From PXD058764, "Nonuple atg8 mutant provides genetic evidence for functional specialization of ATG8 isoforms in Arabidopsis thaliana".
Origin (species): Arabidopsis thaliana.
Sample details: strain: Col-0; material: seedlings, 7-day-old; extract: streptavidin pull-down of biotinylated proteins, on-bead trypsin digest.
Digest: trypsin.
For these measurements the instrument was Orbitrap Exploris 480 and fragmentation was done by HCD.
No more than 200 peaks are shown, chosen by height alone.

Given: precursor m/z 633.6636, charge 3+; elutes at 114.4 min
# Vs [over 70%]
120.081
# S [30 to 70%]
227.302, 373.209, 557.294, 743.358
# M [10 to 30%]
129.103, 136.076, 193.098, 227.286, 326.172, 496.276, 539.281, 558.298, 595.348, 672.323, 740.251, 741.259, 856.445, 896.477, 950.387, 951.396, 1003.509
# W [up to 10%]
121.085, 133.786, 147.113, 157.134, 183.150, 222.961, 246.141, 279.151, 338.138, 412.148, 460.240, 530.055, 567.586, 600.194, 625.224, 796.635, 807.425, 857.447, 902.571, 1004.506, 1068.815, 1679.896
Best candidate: DPILGVTEAFLADPSPEK, probability 99%
Mass error: +0.9 ppm | Share of listed intensity explained: 62% | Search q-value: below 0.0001 | Neutral mass: 1897.969 Da
Matched peaks:
120.081,immonium F
121.085,immonium F+i
129.103,y1-H2O
147.113,y1
279.151,y5^2
326.172,b3
373.209,y3
460.240,y4
496.276,b5
539.281,y5-H2O
557.294,y5
558.298,y5+i
595.348,b6
672.323,y6
743.358,y7
807.425,b8-H2O
856.445,y8
857.447,y8+i
896.477,b9
1003.509,y9
1004.506,y9+i